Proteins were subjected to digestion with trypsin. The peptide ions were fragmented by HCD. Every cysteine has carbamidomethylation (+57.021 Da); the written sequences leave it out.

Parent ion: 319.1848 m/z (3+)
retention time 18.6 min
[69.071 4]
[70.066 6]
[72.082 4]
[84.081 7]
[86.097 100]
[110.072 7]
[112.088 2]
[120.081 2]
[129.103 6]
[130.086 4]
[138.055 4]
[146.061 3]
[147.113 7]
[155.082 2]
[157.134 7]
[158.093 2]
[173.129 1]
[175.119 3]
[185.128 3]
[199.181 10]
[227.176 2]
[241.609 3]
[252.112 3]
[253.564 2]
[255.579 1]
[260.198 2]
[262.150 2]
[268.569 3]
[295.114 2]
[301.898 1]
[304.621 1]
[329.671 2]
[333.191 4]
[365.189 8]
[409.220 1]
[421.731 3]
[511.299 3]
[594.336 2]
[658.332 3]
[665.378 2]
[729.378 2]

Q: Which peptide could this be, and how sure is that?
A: ILAM(ox)NHLK
Estimated confidence: 99%
Close rivals: none close

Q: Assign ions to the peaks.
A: 84.081 is immonium K-NH3, 86.097 is immonium L/I, 110.072 is immonium H, 129.103 is y1-H2O, 130.086 is y1-NH3, 147.113 is y1, 157.134 is internal LA-CO, 185.128 is internal LA, 199.181 is a2, 227.176 is b2, 252.112 is internal NH, 260.198 is y2, 329.671 is y5++, 333.191 is y6-CH4SO++, 365.189 is y6++, 421.731 is y7++, 511.299 is y4, 594.336 is y5-CH4SO, 658.332 is y5, 665.378 is y6-CH4SO, 729.378 is y6

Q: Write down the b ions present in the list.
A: b2.

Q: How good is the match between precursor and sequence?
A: The error is +0.5 ppm relative to the theoretical m/z of 319.1846.

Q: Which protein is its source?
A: HEAT repeat-containing protein 1 (HEATR1, Q9H583), residues 496 to 503.

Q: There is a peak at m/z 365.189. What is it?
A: The annotation at m/z 365.189 is y6++, which stands for the last 6 residues (AMNHLK), charge 2+.